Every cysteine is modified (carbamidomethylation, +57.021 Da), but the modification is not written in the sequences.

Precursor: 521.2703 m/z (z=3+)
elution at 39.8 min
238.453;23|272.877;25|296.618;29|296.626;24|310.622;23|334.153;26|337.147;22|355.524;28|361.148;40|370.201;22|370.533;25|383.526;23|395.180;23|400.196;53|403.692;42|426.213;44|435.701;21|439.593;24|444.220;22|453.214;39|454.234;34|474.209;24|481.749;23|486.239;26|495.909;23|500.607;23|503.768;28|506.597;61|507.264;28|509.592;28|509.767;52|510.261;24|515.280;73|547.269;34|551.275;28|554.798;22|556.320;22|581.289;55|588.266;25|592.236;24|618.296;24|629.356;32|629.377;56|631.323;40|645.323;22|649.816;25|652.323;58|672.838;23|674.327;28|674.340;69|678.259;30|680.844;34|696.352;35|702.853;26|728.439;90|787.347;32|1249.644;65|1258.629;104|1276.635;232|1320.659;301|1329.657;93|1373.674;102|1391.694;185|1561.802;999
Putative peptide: no peptide assigned
Precursor neutral mass: 1560.789 Da

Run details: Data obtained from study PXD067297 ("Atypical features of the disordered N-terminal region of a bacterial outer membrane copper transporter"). Species sampled: Caulobacter vibrioides NA1000. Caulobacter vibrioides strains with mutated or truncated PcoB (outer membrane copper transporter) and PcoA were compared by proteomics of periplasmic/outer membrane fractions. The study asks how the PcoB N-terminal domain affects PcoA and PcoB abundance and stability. Periplasmic/OM extraction with Zwittergent, FASP digestion with trypsin or trypsin/Glu-C, nanoElute C18 column, timsTOF Pro PASEF, Mascot search. Conditions of this sample: strain: NA1000; medium: PYE. Protease for the digest: trypsin. For these measurements the instrument was timsTOF Pro.